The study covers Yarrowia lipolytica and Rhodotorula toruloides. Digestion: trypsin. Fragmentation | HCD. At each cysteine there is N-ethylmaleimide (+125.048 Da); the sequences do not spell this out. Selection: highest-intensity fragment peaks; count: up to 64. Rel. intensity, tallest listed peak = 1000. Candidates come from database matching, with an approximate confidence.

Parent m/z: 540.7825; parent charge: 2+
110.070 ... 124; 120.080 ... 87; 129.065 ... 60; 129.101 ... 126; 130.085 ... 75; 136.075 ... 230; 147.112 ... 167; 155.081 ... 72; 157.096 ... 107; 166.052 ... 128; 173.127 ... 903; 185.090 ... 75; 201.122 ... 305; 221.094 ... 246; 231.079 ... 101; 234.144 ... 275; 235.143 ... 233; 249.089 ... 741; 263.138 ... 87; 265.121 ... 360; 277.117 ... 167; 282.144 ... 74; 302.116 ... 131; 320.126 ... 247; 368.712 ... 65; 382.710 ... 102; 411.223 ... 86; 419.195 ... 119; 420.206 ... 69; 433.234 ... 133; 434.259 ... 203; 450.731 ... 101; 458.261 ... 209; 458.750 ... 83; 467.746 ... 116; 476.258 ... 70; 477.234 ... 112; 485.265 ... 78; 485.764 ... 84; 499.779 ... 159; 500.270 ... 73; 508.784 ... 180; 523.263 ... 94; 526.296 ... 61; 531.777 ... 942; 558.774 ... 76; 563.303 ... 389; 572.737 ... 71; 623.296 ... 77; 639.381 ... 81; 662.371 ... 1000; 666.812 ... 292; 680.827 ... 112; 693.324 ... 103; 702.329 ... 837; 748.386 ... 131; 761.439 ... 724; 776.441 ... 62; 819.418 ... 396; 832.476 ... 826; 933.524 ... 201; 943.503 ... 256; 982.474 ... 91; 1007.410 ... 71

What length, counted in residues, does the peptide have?
Length: 10 residues.

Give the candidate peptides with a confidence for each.
M(ox)TAVVESISK - 0.99

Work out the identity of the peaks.
129.101 is y1-H2O, 130.085 is y1-NH3, 147.112 is y1, 173.127 is int SI-CO, 185.090 is b2-CH4SO, 201.122 is int SI, 221.094 is a2, 231.079 is b2-H2O, 234.144 is y2, 249.089 is b2, 302.116 is b3-H2O, 320.126 is b3, 419.195 is b4, 434.259 is y4, 458.261 is y9-H2O++, 458.750 is y9-NH3++, 508.784 is prec-CH4SO++, 531.777 is prec-H2O++, 563.303 is y5, 662.371 is y6, 761.439 is y7, 832.476 is y8, 933.524 is y9

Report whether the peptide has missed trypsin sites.
None present.

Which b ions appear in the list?
b2, b3 and b4.

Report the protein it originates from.
SCO1/SenC-domain containing protein (FGENESH: predicted gene_5.274, A0A0K3CD96, Rhodotorula toruloides), residues 150 to 159.

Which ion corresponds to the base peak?
Peak at m/z 662.371, assigned y6: the last 6 residues (VESISK), charge 1+.